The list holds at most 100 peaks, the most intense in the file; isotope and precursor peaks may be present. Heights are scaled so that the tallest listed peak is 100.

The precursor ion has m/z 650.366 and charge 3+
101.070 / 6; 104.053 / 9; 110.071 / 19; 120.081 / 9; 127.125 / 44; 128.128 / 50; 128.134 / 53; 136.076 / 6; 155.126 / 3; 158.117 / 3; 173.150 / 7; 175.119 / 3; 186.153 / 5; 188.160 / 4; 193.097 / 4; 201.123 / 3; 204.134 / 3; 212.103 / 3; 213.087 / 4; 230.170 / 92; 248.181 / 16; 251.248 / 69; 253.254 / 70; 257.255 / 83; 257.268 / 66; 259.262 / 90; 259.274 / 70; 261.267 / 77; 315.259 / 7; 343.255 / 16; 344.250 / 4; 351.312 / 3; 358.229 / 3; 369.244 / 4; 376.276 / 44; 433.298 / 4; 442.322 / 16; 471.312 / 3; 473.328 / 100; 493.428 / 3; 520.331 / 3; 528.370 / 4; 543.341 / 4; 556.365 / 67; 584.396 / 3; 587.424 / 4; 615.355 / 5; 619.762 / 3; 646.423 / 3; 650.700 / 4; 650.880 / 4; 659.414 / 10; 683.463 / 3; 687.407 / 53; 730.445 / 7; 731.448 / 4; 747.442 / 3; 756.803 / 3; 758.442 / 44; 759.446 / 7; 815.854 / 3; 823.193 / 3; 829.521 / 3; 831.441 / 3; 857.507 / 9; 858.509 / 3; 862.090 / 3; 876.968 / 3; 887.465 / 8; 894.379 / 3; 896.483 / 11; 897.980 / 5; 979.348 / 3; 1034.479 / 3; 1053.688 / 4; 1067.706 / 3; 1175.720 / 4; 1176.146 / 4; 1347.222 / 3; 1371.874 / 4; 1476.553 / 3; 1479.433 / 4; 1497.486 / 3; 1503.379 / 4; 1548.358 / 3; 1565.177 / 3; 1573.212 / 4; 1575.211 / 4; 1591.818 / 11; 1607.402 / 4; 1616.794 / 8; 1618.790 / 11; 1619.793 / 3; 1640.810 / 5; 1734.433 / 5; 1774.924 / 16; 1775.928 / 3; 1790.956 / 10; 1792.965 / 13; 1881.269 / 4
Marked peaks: y1 = 376.28; y2 = 473.33; b1 = 343.26; b2 = 442.32; b3 = 556.37; b4 = 687.41; b5 = 758.44; b6 = 857.51; y6-17 = 887.47; a1 = 315.26; a3 = 528.37; a4 = 659.41; a5 = 730.45; a6 = 829.52; Imm-Q = 101.07; Imm-M = 104.05; cleaved tag = 230.17; tag reporter = 127.13; tag reporter = 128.13; tag reporter = 128.13; a5 isotope = 731.45; b5 isotope = 759.45; b6 isotope = 858.51
Best match: (+229.16)-IVNMAVSTQTSDPK(+229.16) (very strong, 99%)
Modified residues: a TMT 6/10/11-plex tag on the N-terminus and a TMT 6/10/11-plex tag on K14 | Formula: C78[13C]8H147N19[15N]2O27S | Monoisotopic mass: 1948.0705 Da | Cleavages seen: 8 of 13 | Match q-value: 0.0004 | Taxon: Mytilus galloprovincialis | Precursor neutral mass: 1948.076 Da | Order not shown by the fragments: S7-D12

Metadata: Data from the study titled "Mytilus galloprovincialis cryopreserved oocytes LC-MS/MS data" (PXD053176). Material from Mytilus galloprovincialis was analysed. Sample details: material: oocytes; multiplexed conditions: seawater control, DMSO 1.5 M, ethylene glycol 1.5 M, each cryoprotectant with flash freezing or monitored slow freezing; fraction: 6. Proteins were digested with trypsin. The experiment used LTQ Orbitrap Elite as its mass spectrometer.